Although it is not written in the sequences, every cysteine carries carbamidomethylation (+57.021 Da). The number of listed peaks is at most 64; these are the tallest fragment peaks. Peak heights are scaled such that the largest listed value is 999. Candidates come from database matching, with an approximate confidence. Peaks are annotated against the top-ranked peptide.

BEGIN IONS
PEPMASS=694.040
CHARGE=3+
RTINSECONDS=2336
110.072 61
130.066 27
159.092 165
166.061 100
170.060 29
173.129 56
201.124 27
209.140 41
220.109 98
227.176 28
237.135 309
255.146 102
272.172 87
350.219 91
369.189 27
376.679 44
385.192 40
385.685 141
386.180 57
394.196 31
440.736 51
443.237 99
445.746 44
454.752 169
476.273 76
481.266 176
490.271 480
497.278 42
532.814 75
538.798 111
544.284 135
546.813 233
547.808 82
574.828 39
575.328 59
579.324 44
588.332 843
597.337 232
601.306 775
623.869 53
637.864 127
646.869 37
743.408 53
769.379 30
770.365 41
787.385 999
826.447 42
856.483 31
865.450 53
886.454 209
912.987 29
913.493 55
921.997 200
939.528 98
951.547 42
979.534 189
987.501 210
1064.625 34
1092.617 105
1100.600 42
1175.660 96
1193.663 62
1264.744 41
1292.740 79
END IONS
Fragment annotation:
y2 +PR	272.172
y4 +GN	443.237
y5 +T	544.284
y6 +G	601.306
y7 +W	787.385
y7^2	394.196
y8 +V	886.454
y9 +T	987.501
b2 +VH	237.135
b3 +L	350.219
y2-NH3	255.146
y3-NH3	369.189
y7-H2O	769.379
y7-NH3	770.365
y7-H2O^2	385.192
y7-NH3^2	385.685
a2	209.140
int(TV-CO)	173.129
int(TV)	201.124
immonium H	110.072
immonium W	159.092
Ranked matches:
1. VHLAK(+42.01)SSGSALTVWGTGNPR - fairly high, 85%
2. (+42.01)-VHLAKSSGSALTVWGTGNPR - very low, 15%
Same sequence; the site is what is uncertain.
Elemental formula: C91H146N28O28 | Calculated monoisotopic mass: 2079.0861 Da | Bonds covered: 9 of 19 | Protein match: GDP-L-fucose synthase (GFUS, Q13630) | Measured neutral mass: 2079.098 Da | Order not fixed by the main ion series: V1-H2, A4-L11, G17-N18, P19-R20

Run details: Sampled organism(s): Homo sapiens. Protease for the digest: trypsin. Fragmentation by HCD.